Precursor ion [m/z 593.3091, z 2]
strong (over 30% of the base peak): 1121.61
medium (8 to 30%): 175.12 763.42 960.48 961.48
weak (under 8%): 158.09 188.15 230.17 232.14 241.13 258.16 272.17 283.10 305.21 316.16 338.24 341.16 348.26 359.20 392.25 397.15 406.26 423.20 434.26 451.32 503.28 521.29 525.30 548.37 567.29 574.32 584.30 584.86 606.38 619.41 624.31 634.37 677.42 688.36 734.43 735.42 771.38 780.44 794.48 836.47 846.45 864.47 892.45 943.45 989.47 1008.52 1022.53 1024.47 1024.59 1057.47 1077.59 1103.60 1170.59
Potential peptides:
* (+304.21)-ESIETM(+15.99)R (0.99)
PTMs: a TMTpro tag on the N-terminus and oxidation on M6; Chemical formula: C42[13C]7H85N11[15N]2O18S; Share of listed intensity explained: 25%; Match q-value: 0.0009; Protein: Transmembrane emp24 domain-containing protein 1 (Tmed1, Q3V009); Protein positions: 156-162; Protein's organism: Mus musculus; Neutral mass: 1184.604 Da; Stretches of unproven order: none
Assignments:
175.12,y1
423.20,y3
434.26,b1
521.29,b2
634.37,b3
763.42,b4
864.47,b5
158.09,y1-NH3
258.16,y2-CH4SO
359.20,y3-CH4SO
688.36,y6-CH4SO
503.28,b2-H2O
846.45,b5-H2O
406.26,a1
606.38,a3
735.42,a4
836.47,a5
584.30,precursor-H2O++
305.21,cleaved tag

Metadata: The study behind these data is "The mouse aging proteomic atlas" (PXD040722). The sample was obtained from Mus musculus. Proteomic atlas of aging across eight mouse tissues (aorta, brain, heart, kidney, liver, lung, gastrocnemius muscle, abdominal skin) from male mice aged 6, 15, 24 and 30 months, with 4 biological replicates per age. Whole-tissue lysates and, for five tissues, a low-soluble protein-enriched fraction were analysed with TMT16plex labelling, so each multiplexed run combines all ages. Experimental condition: strain: C57BL/6J; genotype: wild type; mixed in run: ages 6, 15, 24 and 30 months. The protease here was trypsin. Instrument of acquisition: Orbitrap Fusion Lumos.